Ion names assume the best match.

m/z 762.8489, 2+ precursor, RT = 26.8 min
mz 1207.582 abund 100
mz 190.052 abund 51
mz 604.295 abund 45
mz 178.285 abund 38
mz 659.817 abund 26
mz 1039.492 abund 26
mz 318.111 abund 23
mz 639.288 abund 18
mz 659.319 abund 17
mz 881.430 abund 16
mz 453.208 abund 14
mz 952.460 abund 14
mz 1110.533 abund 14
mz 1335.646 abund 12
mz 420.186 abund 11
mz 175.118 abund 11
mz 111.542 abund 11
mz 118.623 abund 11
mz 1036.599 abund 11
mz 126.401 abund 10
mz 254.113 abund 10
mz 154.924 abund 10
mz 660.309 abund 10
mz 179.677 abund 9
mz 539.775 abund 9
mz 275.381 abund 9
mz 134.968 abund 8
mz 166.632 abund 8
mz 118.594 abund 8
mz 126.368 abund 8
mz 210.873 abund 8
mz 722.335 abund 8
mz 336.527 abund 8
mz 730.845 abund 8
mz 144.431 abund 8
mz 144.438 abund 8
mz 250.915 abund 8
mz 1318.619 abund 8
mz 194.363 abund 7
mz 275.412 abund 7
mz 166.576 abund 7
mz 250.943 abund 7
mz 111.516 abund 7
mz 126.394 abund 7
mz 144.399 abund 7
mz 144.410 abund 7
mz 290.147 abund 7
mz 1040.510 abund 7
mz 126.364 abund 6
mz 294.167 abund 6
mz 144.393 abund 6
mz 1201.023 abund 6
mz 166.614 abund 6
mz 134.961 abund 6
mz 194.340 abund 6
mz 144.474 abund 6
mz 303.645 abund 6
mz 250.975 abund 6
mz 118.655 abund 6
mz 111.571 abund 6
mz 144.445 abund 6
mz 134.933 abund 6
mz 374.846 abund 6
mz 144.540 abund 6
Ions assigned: {"175.118": "y1 +R", "290.147": "y2 +D", "453.208": "y3 +Y", "639.288": "y4 +W", "881.430": "y5 +K[GG]", "952.460": "y6 +A", "1039.492": "y7 +S", "1110.533": "y8 +A", "1207.582": "y9 +P", "604.295": "y9^2", "1335.646": "y10 +Q", "190.052": "b1 +[Acetyl]-M[Oxidation]", "318.111": "b2 +Q", "1318.619": "y10-NH3", "659.319": "y10-H2O^2", "659.817": "y10-NH3^2", "254.113": "b2-CH4SO", "730.845": "parent-CH4SO^2"}
Top hit: [Acetyl]-M[Oxidation]QPASAK[GG]WYDR (prob. 99%)
Mods: acetylation on the N-terminus, oxidation on M1 and a diglycine remnant of ubiquitin on K7; Chemical formula: C66H97N19O21S; Calculated monoisotopic mass: 1523.6827 Da; Precursor error: +0.4 ppm; Backbone bonds with an ion: 10 of 10; Taxon: Homo sapiens; Residues the ladder does not order: none

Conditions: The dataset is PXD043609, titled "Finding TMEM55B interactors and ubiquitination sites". The sample originates from Homo sapiens. The study asks how the lysosomal protein TMEM55B coordinates cellular responses to oxidative stress. GFP-tagged TMEM55B (wild type or the PPXY-motif mutant P66A) was immunoprecipitated from U2OS cells treated with or without sodium arsenite, and the interactors and ubiquitination sites of TMEM55B were identified by mass spectrometry. Experimental condition: strain: U2OS; material: cells; genotype: overexpression of TMEM55B-GFP; extract: GFP immunoprecipitation, gel bands. Digestion enzyme: trypsin. These are HCD spectra acquired on Orbitrap Fusion Lumos.